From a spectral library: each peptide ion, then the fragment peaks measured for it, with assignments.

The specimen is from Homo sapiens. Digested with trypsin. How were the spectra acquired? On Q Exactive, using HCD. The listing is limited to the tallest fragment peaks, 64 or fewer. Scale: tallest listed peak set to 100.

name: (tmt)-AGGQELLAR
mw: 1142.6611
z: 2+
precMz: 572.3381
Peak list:
	230.170=100 (intact tag)
	672.351=78 (b5)
	989.549=76
	540.328=63
	376.275=60
	175.119=59 (y1)
	785.436=51 (b6)
	985.544=46
	136.076=35
	248.181=35
	489.359=29
	543.309=29 (b4)
	705.434=26
	120.081=26
	283.144=25
	843.468=25 (y8)
	472.324=24 (y4)
	301.207=19 (b1)
	301.244=17
	273.212=17 (a1)
	914.503=16
	898.521=15 (b7)
	644.355=15 (a5)
	229.129=15 (y2-NH3)
	158.092=14 (y1-NH3)
	922.523=12
	415.251=12 (b3)
	188.160=11
	925.537=11
	329.239=9
	246.156=9 (y2)
	751.419=9
	833.493=9
	618.401=9
	358.228=8 (b2)
	921.527=8
	757.439=8 (a6)
	971.528=7
	336.679=7
	515.313=7 (a4)
	414.291=7
	432.277=7
	521.329=7
	186.153=6
	816.465=6
	342.214=6 (y3-NH3)
	408.243=5
	969.538=4
	870.526=3 (a7)
	295.203=3
	968.518=3
	372.151=3 (internal GGQE)
	563.332=3 (p-H2O++)
	198.087=3
	429.256=3
	290.146=3
	229.166=3
	176.159=3
	503.295=3
	311.139=3
	181.097=3
	668.383=3
	171.077=3
	412.274=2
END
Conf.: 99%

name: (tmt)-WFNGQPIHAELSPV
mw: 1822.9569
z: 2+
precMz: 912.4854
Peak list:
	862.441=100 (b5)
	1072.578=58 (b7)
	605.322=43 (b8++)
	230.170=41 (intact tag)
	705.362=27 (b10++)
	215.139=23 (y2)
	834.446=21 (a5)
	209.103=19 (internal HA)
	484.784=19
	1044.583=18 (a7)
	640.840=18 (b9++)
	248.181=17
	416.250=17 (b1)
	591.324=16
	734.383=16 (b4)
	677.362=14 (b3)
	183.149=14
	413.765=13
	320.136=13 (internal HAE-H2O)
	751.409=12
	563.318=12 (b2)
	338.147=12 (internal HAE)
	364.231=10
	959.494=10 (b6)
	367.695=9 (y7-H2O++)
	120.081=9 (imm F)
	534.319=9
	617.339=8
	376.275=8
	691.363=8
	431.724=8
	480.251=7
	453.144=7
	175.119=7
	620.360=7
	350.182=6
	427.763=6
	1055.553=6 (b7-NH3)
	185.092=5 (internal SP)
	548.285=5 (internal PIHAE)
	451.229=5 (internal IHAE)
	845.414=5 (b5-NH3)
	422.719=5
	367.204=5
	388.255=5 (a1)
	861.443=5
	348.203=4 (internal PIH)
	520.251=4
	136.076=4
	538.263=4
	1078.568=4
	138.055=4
	733.443=4
	1027.562=4
	181.108=4 (internal HA-CO)
	284.124=4
	241.065=4
	626.843=4
	167.081=4 (internal SP-H2O)
	1071.578=4
	173.149=4
	968.563=3
	188.160=3
	761.904=3 (b11++)
END
Conf.: 99%

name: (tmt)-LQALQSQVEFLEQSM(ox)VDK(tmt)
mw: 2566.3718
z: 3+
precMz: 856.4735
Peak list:
	376.276=100 (y1)
	655.435=66 (b4)
	542.351=61 (b3)
	783.493=59 (b5)
	230.170=51 (intact tag)
	998.585=40 (b7)
	742.430=34
	1226.695=26 (b9)
	760.441=26 (y5-CH4SO)
	328.221=25
	471.313=25 (b2)
	675.424=24
	549.330=23
	120.081=22 (imm F)
	560.398=22
	600.356=21
	870.531=20 (b6)
	392.250=20
	216.098=18 (internal QS)
	590.372=18 (y3)
	1017.542=18 (y7-CH4SO)
	489.360=17
	774.493=17
	1097.654=15 (b8)
	426.761=14
	656.382=14
	435.768=14
	491.303=14 (y2)
	474.276=12 (y2-NH3)
	343.254=11 (b1)
	198.088=11 (internal QS-H2O)
	490.791=11
	888.496=10 (y6-CH4SO)
	1130.625=10 (y8-CH4SO)
	871.474=9
	980.574=9 (b7-H2O)
	229.118=9 (internal VE)
	183.113=9
	1373.763=9 (b10)
	903.539=9
	852.517=8 (b6-H2O)
	408.188=8
	673.409=8 (y4-CH4SO)
	200.140=8 (internal QV-CO)
	233.165=7 (internal FL-CO)
	228.134=7 (internal QV)
	499.796=7
	339.167=7
	514.355=7 (a3)
	435.274=7
	1277.693=6 (y9-CH4SO)
	261.160=6 (internal FL)
	211.108=6 (internal VE-H2O)
	277.118=5 (internal EF)
	327.130=5
	344.157=5 (internal QSQ)
	171.077=5
	315.260=5 (a1)
	444.279=5
	887.554=5
	755.499=5 (a5)
	242.150=5 (internal LQ)
	315.166=5 (internal SQV)
	627.442=5 (a4)
END
Conf.: 90%

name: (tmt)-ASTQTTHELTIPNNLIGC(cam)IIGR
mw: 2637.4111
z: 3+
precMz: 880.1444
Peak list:
	1226.668=100 (y11)
	543.275=88 (b8++)
	641.336=64 (b10-H2O++)
	819.442=53 (b6)
	478.754=40 (b7++)
	801.431=25 (b6-H2O)
	469.749=22 (b7-H2O++)
	599.817=21 (b9++)
	718.394=20 (b5)
	464.758=19
	529.278=18
	230.170=16 (intact tag)
	675.362=16 (y6)
	617.346=16 (b4)
	326.146=14 (internal PNN)
	248.181=12
	1440.800=12 (y13)
	439.230=10 (internal IPNN)
	788.446=10 (y7)
	401.219=9
	1129.617=9 (y10)
	1209.641=9 (y11-NH3)
	463.230=9
	791.446=8 (a6)
	350.695=8
	775.412=8
	1339.753=8 (y12)
	1553.886=8 (y14)
	267.109=8 (internal HE)
	456.740=7
	901.531=7 (y8)
	489.288=6 (b3)
	212.103=6 (internal PN)
	175.119=6 (y1)
	956.501=6 (b7)
	307.650=6
	1015.573=6 (y9)
	632.333=6
	700.383=5 (b5-H2O)
	239.114=5 (internal TH)
	585.820=5
	350.195=5
	331.144=5 (internal IGC(cam))
	650.342=5 (b10++)
	534.271=5 (b8-H2O++)
	455.751=5
	399.711=5
	364.192=5
	1085.544=5 (b8)
	301.208=5 (b1)
	411.235=5
	552.315=4 (internal PNNLI)
	1281.665=4 (b10-H2O)
	392.213=4
	628.331=4
	595.303=4
	284.124=4
	293.652=4
	454.263=4
	249.098=4 (internal HE-H2O)
	542.774=4
	458.309=3 (y4)
	388.239=3 (b2)
	674.362=3
END
Conf.: 99%